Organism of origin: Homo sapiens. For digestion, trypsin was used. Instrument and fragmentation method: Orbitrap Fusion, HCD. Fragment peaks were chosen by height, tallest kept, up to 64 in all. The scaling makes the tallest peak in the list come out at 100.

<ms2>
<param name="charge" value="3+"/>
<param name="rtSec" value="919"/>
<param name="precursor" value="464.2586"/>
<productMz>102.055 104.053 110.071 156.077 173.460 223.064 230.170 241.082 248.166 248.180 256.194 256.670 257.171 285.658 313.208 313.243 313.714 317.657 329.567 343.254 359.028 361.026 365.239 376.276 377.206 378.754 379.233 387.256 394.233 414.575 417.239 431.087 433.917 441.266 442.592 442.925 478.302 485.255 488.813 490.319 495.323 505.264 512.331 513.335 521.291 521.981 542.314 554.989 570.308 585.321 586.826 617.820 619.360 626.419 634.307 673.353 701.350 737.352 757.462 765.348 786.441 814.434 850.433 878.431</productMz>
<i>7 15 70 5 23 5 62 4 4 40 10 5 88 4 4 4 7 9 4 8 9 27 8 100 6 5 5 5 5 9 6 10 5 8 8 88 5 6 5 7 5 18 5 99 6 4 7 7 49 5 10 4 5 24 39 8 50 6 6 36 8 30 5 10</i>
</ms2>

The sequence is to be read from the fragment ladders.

For precursor m/z 464.2586 and charge 3+: neutral mass 1389.754 Da.

y ladder (C-terminus first), start = water + proton (19.018):
y1 376.276: +357.258 = K(+229.16)
y2 513.335: +137.059 = H
y3 626.419: +113.084 = L/I
y4 757.462: +131.043 = M
The whole peptide (MH+) lies 633.30 above the last y ion, matching a gap, left open

b ions in order from the N-terminus, measured from a proton (1.007):
b1 377.206: +376.199 = M(+15.99) with the terminal +229.16
b2 505.264: +128.058 = Q
b3 634.307: +129.043 = E
b4 765.348: +131.041 = M
b5 878.431: +113.083 = L/I
Difference between MH+ less water and the last b ion: 494.32 = a gap that fits H + K(+229.16) (order open)

The assignment is [+229.1629]-M[+15.9949]QEMLHK[+229.1629], and calculation gives its mass as 1389.751 Da. These steps cannot tell L from I.

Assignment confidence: firm
Matched peaks: 376.276 [y1], 513.335 [y2], 257.171 [y2 2+], 626.419 [y3], 313.714 [y3 2+], 757.462 [y4], 379.233 [y4 2+], 377.206 [b1], 505.264 [b2], 634.307 [b3], 765.348 [b4], 878.431 [b5], 495.323 [y2-H2O], 441.266 [b2-CH4SO], 570.308 [b3-CH4SO], 701.350 [b4-CH4SO], 814.434 [b5-CH4SO], 737.352 [a4], 850.433 [a5], 442.925 [p-CH4SO 3+], 102.055 [E immonium], 104.053 [M immonium], 110.071 [H immonium], 230.170 [tag ion]